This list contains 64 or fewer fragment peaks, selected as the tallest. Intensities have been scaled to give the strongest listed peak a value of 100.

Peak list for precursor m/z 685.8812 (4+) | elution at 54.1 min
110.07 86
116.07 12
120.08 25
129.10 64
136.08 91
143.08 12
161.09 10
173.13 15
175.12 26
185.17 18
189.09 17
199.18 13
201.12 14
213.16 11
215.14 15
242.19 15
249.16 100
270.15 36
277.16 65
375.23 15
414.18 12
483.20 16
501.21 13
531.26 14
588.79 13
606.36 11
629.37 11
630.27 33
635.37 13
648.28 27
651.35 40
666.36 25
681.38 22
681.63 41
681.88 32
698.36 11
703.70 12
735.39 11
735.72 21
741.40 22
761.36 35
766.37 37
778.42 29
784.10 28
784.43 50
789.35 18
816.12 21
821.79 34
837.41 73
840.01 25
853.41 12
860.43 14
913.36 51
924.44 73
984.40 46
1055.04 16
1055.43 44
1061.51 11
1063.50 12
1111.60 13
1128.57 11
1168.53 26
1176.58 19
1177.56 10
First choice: YLIKLLLLRGYAFNHSADFETVR selected as M+1, probability 0.90
Calculated monoisotopic mass: 2738.4908 Da; Explained intensity: 56%; Bond coverage: 11 of 22; From protein: Actin-related protein 2 (ACTR2, P61160); Protein positions: 192-214; Organism: Homo sapiens; Residues whose order the peaks leave open: Y1-L2, L6-N14, F19-E20, T21-V22
Ions assigned:
- 249.16: a2
- 136.08: immonium Y
- 110.07: immonium H
- 924.44: y8
- 837.41: y7
- 277.16: b2
- 784.43: y20+++ M+1
- 681.63: precursor-NH3++++ M+1
- 651.35: y5
- 766.37: y6
- 821.79: y21+++
- 681.88: precursor-NH3++++ M+2
- 784.10: y20+++
- 175.12: y1
- 120.08: immonium F
- 840.01: b14++
- 681.38: precursor-NH3++++
- 741.40: y19+++
- 1055.04: y18++
- 375.23: y3
- 242.19: int IK
- 173.13: int TV-CO
- 531.26: y9++
- 201.12: int TV
- 1111.60: y19++
- 703.70: y18+++
- 1061.51: y9

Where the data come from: Sampled organism(s): Homo sapiens. Proteolytic enzyme: trypsin. Dissociation method: HCD.